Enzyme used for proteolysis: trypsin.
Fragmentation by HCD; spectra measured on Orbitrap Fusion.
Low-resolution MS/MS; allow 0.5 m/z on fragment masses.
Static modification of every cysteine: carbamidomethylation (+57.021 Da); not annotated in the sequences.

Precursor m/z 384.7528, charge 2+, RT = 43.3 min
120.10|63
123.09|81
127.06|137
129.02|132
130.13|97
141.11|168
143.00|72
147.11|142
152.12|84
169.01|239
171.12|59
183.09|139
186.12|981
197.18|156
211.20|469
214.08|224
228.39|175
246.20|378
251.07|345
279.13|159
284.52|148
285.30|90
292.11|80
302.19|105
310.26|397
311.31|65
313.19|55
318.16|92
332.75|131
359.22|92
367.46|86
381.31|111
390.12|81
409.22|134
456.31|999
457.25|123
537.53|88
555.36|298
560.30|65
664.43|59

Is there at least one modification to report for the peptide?
No modifications to list.

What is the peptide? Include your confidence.
NVVPLVK
Confidence: firm

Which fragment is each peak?
* 129.02 = y1-18
* 147.11 = y1
* 186.12 = a2
* 197.18 = b2-17
* 214.08 = b2
* 246.20 = y2
* 313.19 = b3
* 359.22 = y3
* 456.31 = y4
* 457.25 = y4 isotope
* 555.36 = y5

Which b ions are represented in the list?
b2 and b3.